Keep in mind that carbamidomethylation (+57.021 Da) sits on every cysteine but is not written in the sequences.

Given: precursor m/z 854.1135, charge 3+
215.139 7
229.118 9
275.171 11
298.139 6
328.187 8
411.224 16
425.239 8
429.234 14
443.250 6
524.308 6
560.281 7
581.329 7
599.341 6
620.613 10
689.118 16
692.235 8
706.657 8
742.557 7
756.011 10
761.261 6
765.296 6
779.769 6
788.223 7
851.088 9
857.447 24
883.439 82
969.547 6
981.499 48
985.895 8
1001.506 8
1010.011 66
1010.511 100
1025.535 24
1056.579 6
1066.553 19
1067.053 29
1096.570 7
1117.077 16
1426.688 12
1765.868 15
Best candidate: LDVTLGPVPEIGGSEAPAPQNKDQK 90%
PTMs: none
Formula: C111H182N30O39
Explained intensity: 80%
Cleavages seen: 11 of 24
Protein: Probable rRNA-processing protein EBP2 (EBNA1BP2, Q99848)
Precursor neutral mass: 2559.319 Da
Stretches of unproven order: L1-D2, P7-V8, P9-I11, G12-E15, P17-A18, P19-D23, Q24-K25
Marked peaks: 215.14: int TL, 229.12: b2, 275.17: y2, 298.14: int EAP, 328.19: b3, 411.22: b4-18, 429.23: b4, 524.31: b5-18, 581.33: b6-18, 599.34: b6, 857.45: y7, 883.44: y17(2+), 981.50: y19(2+), 1001.51: y20-17(2+), 1010.01: y20(2+), 1010.51: y20(2+) 13C, 1025.54: y9, 1066.55: y21(2+), 1067.05: y21(2+) 13C, 1096.57: y10, 1117.08: y22(2+), 1426.69: y14, 1765.87: y17

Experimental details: The sample derives from Homo sapiens. Experimental condition: strain: JVM2; material: nuclear protein extract; genotype: BioID2 only (control); treatment: doxycycline 0.1 ug/mL and biotin 50 uM; time: 24 h; extract: streptavidin pull-down of biotinylated proteins. The enzyme used for digestion was trypsin. Acquired on Orbitrap Fusion Lumos with HCD.